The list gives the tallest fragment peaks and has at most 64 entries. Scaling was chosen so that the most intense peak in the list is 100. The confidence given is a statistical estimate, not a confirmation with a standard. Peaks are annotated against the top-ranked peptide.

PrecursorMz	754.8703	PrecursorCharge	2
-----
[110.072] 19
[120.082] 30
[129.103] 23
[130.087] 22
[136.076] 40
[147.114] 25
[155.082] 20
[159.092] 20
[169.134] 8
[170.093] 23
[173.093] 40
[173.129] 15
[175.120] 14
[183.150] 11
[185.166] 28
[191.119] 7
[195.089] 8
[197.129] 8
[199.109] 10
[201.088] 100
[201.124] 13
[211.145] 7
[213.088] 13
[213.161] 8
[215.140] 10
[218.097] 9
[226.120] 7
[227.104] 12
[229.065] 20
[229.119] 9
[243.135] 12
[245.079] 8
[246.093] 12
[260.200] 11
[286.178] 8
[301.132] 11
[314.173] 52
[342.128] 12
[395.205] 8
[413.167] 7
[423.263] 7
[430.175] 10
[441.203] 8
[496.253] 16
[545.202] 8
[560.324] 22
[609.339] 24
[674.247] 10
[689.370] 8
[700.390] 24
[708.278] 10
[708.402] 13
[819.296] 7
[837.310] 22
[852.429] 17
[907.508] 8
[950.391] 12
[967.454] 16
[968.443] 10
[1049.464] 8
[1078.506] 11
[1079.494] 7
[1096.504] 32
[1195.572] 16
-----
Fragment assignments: 147.114 y1 +K; 260.200 y2 +I; 423.263 y3 +Y; 560.324 y4 +H; 689.370 y5 +E; 852.429 y6 +Y; 967.454 y7 +D; 1096.504 y8 +E; 1195.572 y9 +V; 201.088 b2 +AE; 314.173 b3 +L; 129.103 y1-H2O; 130.087 y1-NH3; 173.093 a2; 286.178 a3; 185.166 LV-CO internal; 201.124 VE-CO internal; 213.161 LV internal; 215.140 EL-CO internal; 229.119 VE internal; 243.135 EL internal; 245.079 ED internal; 301.132 HY internal; 430.175 YEH internal; 545.202 DYEH internal; 110.072 immonium H; 136.076 immonium Y
Candidate: AELVEDYEHYIK (confidence 0.99)
Mods: none
Explained intensity: 55%
Neutral mass: 1507.726 Da
Order not fixed by the main ion series: A1-E2

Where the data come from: The biological source of the sample is Homo sapiens. The fragmentation method was HCD.